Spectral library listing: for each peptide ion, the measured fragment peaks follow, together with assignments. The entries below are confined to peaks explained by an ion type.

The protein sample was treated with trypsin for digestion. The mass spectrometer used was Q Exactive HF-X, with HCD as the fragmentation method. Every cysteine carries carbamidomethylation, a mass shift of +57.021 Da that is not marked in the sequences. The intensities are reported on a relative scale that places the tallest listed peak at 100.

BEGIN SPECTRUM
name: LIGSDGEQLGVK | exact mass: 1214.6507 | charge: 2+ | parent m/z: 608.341
  Peak m/z norm. int. annotation
   102.057          3      imm E
   129.104         13     y1-H2O
   130.088          4     y1-NH3
   145.063          3 GS internal
   147.115         10         y1
   171.115          3 IG internal
   187.074          3 GE internal
   199.183        100         a2
   227.179         22         b2
   258.112          3 EQ internal
   284.202          3         b3
   303.207          6         y3
   416.292          6         y4
   486.251          2 y10-H2O 2+
   544.354          4         y5
   551.798          3     y11 2+
   730.420         11         y7
   845.445          9         y8
   932.481          7         y9
   971.491          4    y10-H2O
   989.502         88        y10
  1102.589          5        y11
END SPECTRUM
Confidence: almost certain, 99%

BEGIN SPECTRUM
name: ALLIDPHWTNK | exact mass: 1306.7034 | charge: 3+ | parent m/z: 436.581
  Peak m/z norm. int. annotation
   110.073         32      imm H
   129.104         18     y1-H2O
   147.115         12         y1
   157.136        100         a2
   185.131         39         b2
   343.176         26      y5 2+
   391.706         67      y6 2+
   449.218          9      y7 2+
   505.757          8      y8 2+
   548.292         18         y4
   562.306         12      y9 2+
   685.343         10         y5
   782.406         34         y6
   897.434         17         y7
END SPECTRUM
Confidence: almost certain, 99%

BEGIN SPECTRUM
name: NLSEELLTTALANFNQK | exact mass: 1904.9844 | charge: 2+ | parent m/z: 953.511
  Peak m/z norm. int. annotation
   101.073         11      imm Q
   120.083         21      imm F
   129.104         37     y1-H2O
   130.088         12     y1-NH3
   147.114         25         y1
   187.146         17 LT-CO internal
   197.131          9 LT-H2O internal
   200.142         52         a2
   201.126          9 LS internal
   215.141         20 LT internal
   217.084         11 SE internal
   228.138         53         b2
   243.136         10 EL internal
   297.159         13     b3-H2O
   315.170         10         b3
   346.129         26 SEE internal
   372.186         10     y3-NH3
   389.221         34         y3
   426.203         14     b4-H2O
   459.215         16 LSEE internal
   536.285         22         y4
   556.230          9     b5-NH3
   573.251         27         b5
   650.331         42         y5
   658.352          9         a6
   668.337         10     b6-H2O
   669.318         18     b6-NH3
   686.342         30         b6
   721.368         53         y6
   782.402          9     b7-NH3
   799.430         15         b7
   834.457         47         y7
   905.495         43         y8
   944.500         14   p-H2O 2+
  1006.545         53         y9
  1107.592        100        y10
  1220.681         54        y11
  1333.747         20        y12
  1462.799         12        y13
  1678.871          9        y15
END SPECTRUM
Confidence: almost certain, 99%